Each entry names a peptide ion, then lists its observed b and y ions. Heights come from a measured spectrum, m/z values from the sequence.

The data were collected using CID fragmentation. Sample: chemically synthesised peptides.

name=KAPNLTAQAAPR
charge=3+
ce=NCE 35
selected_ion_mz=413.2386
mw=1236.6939
Product m/z & height & Annotation \\
175.119 & 60 & y1 \\
200.139 & 130 & b2 \\
207.627 & 50 & y4++ \\
262.663 & 260 & b5++ \\
272.172 & 609 & y2 \\
307.174 & 330 & y6++ \\
313.187 & 280 & b6++ \\
343.209 & 849 & y3 \\
348.706 & 280 & b7++ \\
357.698 & 190 & y7++ \\
414.246 & 50 & y4 \\
448.253 & 999 & b9++ \\
471.262 & 10 & y9++ \\
483.772 & 180 & b10++ \\
519.788 & 140 & y10++ \\
524.319 & 190 & b5 \\
542.305 & 599 & y5 \\
555.307 & 30 & y11++ \\
613.342 & 190 & y6 \\
625.367 & 360 & b6 \\
696.404 & 330 & b7 \\
714.389 & 20 & y7 \\
824.462 & 40 & b8 \\
END

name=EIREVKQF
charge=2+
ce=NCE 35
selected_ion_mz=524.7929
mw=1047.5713
Product m/z & height & Annotation \\
166.086 & 110 & y1 \\
243.134 & 70 & b2 \\
294.145 & 180 & y2 \\
378.224 & 80 & b6++ \\
399.235 & 80 & b3 \\
403.730 & 20 & y6++ \\
422.240 & 80 & y3 \\
442.253 & 989 & b7++ \\
460.272 & 430 & y7++ \\
528.278 & 10 & b4 \\
627.346 & 160 & b5 \\
650.351 & 10 & y5 \\
755.441 & 999 & b6 \\
806.452 & 70 & y6 \\
883.500 & 20 & b7 \\
END

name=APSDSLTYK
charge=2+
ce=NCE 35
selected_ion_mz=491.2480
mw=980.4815
Product m/z & height & Annotation \\
169.097 & 100 & b2 \\
256.129 & 20 & b3 \\
310.176 & 30 & y2 \\
371.156 & 40 & b4 \\
407.203 & 40 & y7++ \\
411.224 & 40 & y3 \\
455.729 & 999 & y8++ \\
458.188 & 10 & b5 \\
524.308 & 20 & y4 \\
571.272 & 20 & b6 \\
611.340 & 90 & y5 \\
672.320 & 20 & b7 \\
726.367 & 60 & y6 \\
813.399 & 450 & y7 \\
835.383 & 20 & b8 \\
910.452 & 30 & y8 \\
END

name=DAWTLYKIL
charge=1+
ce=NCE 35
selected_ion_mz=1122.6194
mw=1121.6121
Product m/z & height & Annotation \\
373.281 & 20 & y3 \\
474.198 & 20 & b4 \\
536.344 & 40 & y4 \\
587.282 & 80 & b5 \\
649.428 & 10 & y5 \\
750.476 & 220 & y6 \\
878.441 & 70 & b7 \\
936.555 & 20 & y7 \\
991.525 & 999 & b8 \\
1007.592 & 50 & y8 \\
END

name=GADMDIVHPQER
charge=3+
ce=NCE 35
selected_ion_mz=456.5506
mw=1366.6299
Product m/z & height & Annotation \\
244.093 & 30 & b3 \\
333.670 & 20 & y5++ \\
375.133 & 40 & b4 \\
383.204 & 40 & y6++ \\
439.746 & 40 & y7++ \\
497.259 & 120 & y8++ \\
562.779 & 90 & y9++ \\
620.293 & 999 & y10++ \\
END

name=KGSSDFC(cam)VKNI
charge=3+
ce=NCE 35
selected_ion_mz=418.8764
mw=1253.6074
Product m/z & height & Annotation \\
132.102 & 15 & y1 \\
237.158 & 77 & y4++ \\
238.111 & 15 & b5++ \\
246.145 & 31 & y2 \\
311.645 & 108 & b6++ \\
317.173 & 215 & y5++ \\
360.188 & 31 & b4 \\
374.240 & 200 & y3 \\
390.707 & 92 & y6++ \\
391.661 & 400 & b7++ \\
441.195 & 77 & b8++ \\
473.308 & 369 & y4 \\
475.215 & 138 & b5 \\
505.242 & 200 & b9++ \\
562.264 & 999 & b10++ \\
563.763 & 353 & y10++ \\
622.283 & 123 & b6 \\
633.339 & 138 & y5 \\
782.314 & 31 & b7 \\
881.382 & 15 & b8 \\
END

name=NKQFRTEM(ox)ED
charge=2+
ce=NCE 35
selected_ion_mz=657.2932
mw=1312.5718
Product m/z & height & Annotation \\
243.145 & 237 & b2 \\
263.087 & 12 & y2 \\
337.690 & 62 & b5++ \\
371.204 & 200 & b3 \\
388.214 & 25 & b6++ \\
410.123 & 187 & y3 \\
452.735 & 62 & b7++ \\
518.272 & 237 & b4 \\
526.253 & 300 & b8++ \\
536.224 & 25 & y8++ \\
539.165 & 87 & y4 \\
590.774 & 712 & b9++ \\
600.272 & 712 & y9++ \\
640.213 & 699 & y5 \\
674.373 & 325 & b5 \\
775.421 & 162 & b6 \\
796.314 & 425 & y6 \\
904.464 & 362 & b7 \\
943.383 & 999 & y7 \\
1051.499 & 100 & b8 \\
1071.441 & 899 & y8 \\
END

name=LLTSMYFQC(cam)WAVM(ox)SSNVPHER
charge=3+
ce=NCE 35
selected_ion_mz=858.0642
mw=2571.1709
Product m/z & height & Annotation \\
328.223 & 20 & b3 \\
415.255 & 10 & b4 \\
463.228 & 10 & y8++ \\
536.746 & 20 & y9++ \\
538.273 & 260 & y4 \\
546.296 & 30 & b5 \\
586.280 & 20 & y10++ \\
621.798 & 30 & y11++ \\
637.342 & 30 & y5 \\
709.359 & 40 & b6 \\
714.838 & 30 & y12++ \\
751.385 & 20 & y6 \\
794.853 & 90 & y13++ \\
838.417 & 50 & y7 \\
925.449 & 20 & y8 \\
932.417 & 320 & y15++ \\
984.486 & 30 & b8 \\
1013.949 & 689 & y16++ \\
1072.484 & 30 & y9 \\
1079.469 & 210 & y17++ \\
1122.985 & 350 & y18++ \\
1144.517 & 20 & b9 \\
1171.552 & 20 & y10 \\
1173.509 & 999 & y19++ \\
1199.537 & 20 & b20++ \\
1242.590 & 20 & y11 \\
1401.633 & 10 & b11 \\
END

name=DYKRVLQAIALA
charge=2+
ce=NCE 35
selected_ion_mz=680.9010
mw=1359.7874
Product m/z & height & Annotation \\
274.176 & 10 & y3 \\
279.098 & 10 & b2 \\
387.260 & 10 & y4 \\
452.256 & 50 & b7++ \\
458.297 & 20 & y5 \\
477.808 & 10 & y9++ \\
487.775 & 120 & b8++ \\
541.856 & 20 & y10++ \\
544.317 & 539 & b9++ \\
563.294 & 50 & b4 \\
579.835 & 809 & b10++ \\
586.356 & 60 & y6 \\
623.388 & 250 & y11++ \\
636.377 & 999 & b11++ \\
662.362 & 50 & b5 \\
775.446 & 140 & b6 \\
903.505 & 170 & b7 \\
954.609 & 20 & y9 \\
974.542 & 110 & b8 \\
1087.626 & 160 & b9 \\
1158.663 & 90 & b10 \\
END

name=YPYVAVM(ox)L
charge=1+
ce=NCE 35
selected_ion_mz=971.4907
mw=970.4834
Product m/z & height & Annotation \\
279.137 & 20 & y2 \\
378.206 & 50 & y3 \\
424.187 & 90 & b3 \\
449.243 & 50 & y4 \\
523.255 & 230 & b4 \\
548.311 & 100 & y5 \\
594.292 & 430 & b5 \\
693.361 & 999 & b6 \\
711.375 & 50 & y6 \\
808.427 & 50 & y7 \\
840.396 & 450 & b7 \\
END

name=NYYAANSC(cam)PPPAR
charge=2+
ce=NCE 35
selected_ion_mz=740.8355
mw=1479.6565
Product m/z & height & Annotation \\
278.114 & 50 & b2 \\
343.209 & 30 & y3 \\
440.262 & 100 & y4 \\
441.177 & 140 & b3 \\
512.214 & 70 & b4 \\
520.751 & 10 & y10++ \\
537.314 & 999 & y5 \\
583.251 & 70 & b5 \\
602.282 & 180 & y11++ \\
683.814 & 60 & y12++ \\
697.345 & 240 & y6 \\
784.377 & 150 & y7 \\
898.420 & 200 & y8 \\
944.357 & 310 & b8 \\
969.457 & 130 & y9 \\
1040.494 & 160 & y10 \\
1041.409 & 110 & b9 \\
1138.462 & 10 & b10 \\
1203.557 & 60 & y11 \\
1306.552 & 50 & b12 \\
END

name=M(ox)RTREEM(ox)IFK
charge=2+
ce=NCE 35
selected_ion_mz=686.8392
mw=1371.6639
Product m/z & height & Annotation \\
540.252 & 166 & b8++ \\
554.301 & 333 & y4 \\
561.293 & 166 & b4 \\
613.786 & 999 & b9++ \\
END

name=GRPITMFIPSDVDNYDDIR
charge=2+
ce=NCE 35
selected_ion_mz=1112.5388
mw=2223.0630
Product m/z & height & Annotation \\
403.230 & 110 & y3 \\
656.355 & 20 & b6 \\
681.320 & 20 & y5 \\
795.363 & 829 & y6 \\
803.423 & 70 & b7 \\
910.390 & 40 & y7 \\
911.427 & 20 & b16++ \\
916.507 & 200 & b8 \\
1005.977 & 10 & y17++ \\
1009.458 & 679 & y8 \\
1084.028 & 20 & y18++ \\
1100.592 & 10 & b10 \\
1124.485 & 10 & y9 \\
1211.517 & 10 & y10 \\
1215.619 & 869 & b11 \\
1308.570 & 330 & y11 \\
1314.688 & 40 & b12 \\
1421.654 & 60 & y12 \\
1429.714 & 989 & b13 \\
1543.757 & 20 & b14 \\
1568.723 & 50 & y13 \\
1699.763 & 30 & y14 \\
1706.821 & 20 & b15 \\
1800.811 & 20 & y15 \\
1821.848 & 290 & b16 \\
1936.875 & 999 & b17 \\
END